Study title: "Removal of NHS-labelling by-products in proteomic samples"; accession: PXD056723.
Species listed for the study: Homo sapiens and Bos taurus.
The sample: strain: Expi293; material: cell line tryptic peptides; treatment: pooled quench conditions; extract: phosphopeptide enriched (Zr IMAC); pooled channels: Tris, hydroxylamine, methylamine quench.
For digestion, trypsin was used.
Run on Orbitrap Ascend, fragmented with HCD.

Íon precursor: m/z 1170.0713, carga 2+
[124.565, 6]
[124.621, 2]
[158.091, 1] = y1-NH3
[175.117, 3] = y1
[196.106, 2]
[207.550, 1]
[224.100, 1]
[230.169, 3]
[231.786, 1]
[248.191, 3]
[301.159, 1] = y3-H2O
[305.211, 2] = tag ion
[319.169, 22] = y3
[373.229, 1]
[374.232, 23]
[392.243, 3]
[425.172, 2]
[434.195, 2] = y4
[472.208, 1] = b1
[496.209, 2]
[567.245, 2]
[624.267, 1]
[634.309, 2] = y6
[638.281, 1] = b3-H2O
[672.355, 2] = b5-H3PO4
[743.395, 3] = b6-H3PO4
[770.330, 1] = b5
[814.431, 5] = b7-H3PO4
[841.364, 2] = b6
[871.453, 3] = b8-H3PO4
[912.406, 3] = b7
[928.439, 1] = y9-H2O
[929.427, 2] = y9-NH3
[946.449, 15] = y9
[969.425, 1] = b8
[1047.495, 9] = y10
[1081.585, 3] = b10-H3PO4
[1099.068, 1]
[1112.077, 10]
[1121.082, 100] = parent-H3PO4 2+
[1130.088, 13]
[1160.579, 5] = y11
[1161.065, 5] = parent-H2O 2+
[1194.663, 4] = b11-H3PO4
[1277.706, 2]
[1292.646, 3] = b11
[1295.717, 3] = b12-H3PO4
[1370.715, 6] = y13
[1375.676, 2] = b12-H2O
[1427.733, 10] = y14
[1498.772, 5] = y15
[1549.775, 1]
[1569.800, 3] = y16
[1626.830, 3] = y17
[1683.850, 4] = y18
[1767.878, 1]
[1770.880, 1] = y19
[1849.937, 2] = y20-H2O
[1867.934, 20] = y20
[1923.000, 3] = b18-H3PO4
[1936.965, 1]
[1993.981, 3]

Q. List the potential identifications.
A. (tmtpro)-S(ph)PSGGAAGPLLTPSQSLDGSR (0.99)

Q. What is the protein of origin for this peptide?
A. BTB/POZ domain-containing protein KCTD12 (KCTD12, Q96CX2, Homo sapiens), residues 185 to 205 (shared; other genes: 1).